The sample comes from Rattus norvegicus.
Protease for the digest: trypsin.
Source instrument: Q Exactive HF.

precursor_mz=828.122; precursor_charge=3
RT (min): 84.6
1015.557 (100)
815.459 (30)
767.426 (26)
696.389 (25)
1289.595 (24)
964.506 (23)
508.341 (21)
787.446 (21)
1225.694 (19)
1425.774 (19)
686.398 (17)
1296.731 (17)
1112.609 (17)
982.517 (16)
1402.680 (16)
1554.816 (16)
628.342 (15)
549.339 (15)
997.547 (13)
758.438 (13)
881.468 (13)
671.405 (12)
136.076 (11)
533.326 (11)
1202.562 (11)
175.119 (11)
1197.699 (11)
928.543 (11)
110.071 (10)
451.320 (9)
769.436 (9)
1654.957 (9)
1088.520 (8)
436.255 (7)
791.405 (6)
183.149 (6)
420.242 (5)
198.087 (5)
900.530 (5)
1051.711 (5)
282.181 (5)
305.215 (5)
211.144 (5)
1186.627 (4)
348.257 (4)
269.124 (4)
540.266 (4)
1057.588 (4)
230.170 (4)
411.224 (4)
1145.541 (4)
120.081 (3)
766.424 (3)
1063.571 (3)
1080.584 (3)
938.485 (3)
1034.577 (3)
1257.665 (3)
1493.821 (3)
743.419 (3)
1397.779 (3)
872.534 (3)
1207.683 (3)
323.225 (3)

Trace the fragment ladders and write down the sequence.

Charge 3+ and m/z 828.122 put the neutral mass of the precursor at 2481.344 Da.

Beginning at water plus a proton (19.018), read the y ions from the C-terminus:
y1 451.320: +432.302 = K(+304.21)
y2 508.341: +57.021 = G
y3 671.405: +163.064 = Y
y4 758.438: +87.033 = S
y5 815.459: +57.021 = G
y6 928.543: +113.084 = L/I
y7 1057.588: +129.045 = E
y8 1186.627: +129.039 = E
y9 1257.665: +71.038 = A
Subtracting the last y ion from MH+: 1224.69 = an unresolved gap

Starting from a proton (1.007), the b series reads from the N-terminus:
b1 436.255: +435.248 = M with the terminal +304.21
b2 549.339: +113.084 = L/I
b3 686.398: +137.059 = H
b4 787.446: +101.048 = T
b5 900.530: +113.084 = L/I
b6 1015.557: +115.027 = D
b7 1112.609: +97.052 = P
b8 1225.694: +113.085 = L/I
b9 1296.731: +71.037 = A
b10 1425.774: +129.043 = E
b11 1554.816: +129.042 = E

With a calculated mass of 2481.343 Da, [TMTpro]-MIHTLDPLAEELGSYGK[TMTpro] is the matched peptide. The steps do not tell L from I, so the letters chosen there are not shown by the ladders.

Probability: 0.99
Peak identities: 110.071 imm(H), 136.076 imm(Y), 183.149 internal PL-CO, 211.144 internal PL, 282.181 internal PLA, 305.215 whole tag, 411.224 internal PLAE, 436.255 b1, 451.320 y1, 508.341 y2, 540.266 internal PLAEE, 549.339 b2, 671.405 y3, 686.398 b3, 758.438 y4, 769.436 b4-H2O, 787.446 b4, 815.459 y5, 872.534 a5, 900.530 b5, 928.543 y6, 997.547 b6-H2O, 1015.557 b6, 1057.588 y7, 1112.609 b7, 1186.627 y8, 1197.699 a8, 1207.683 b8-H2O, 1225.694 b8, 1257.665 y9, 1296.731 b9, 1397.779 a10, 1425.774 b10, 1554.816 b11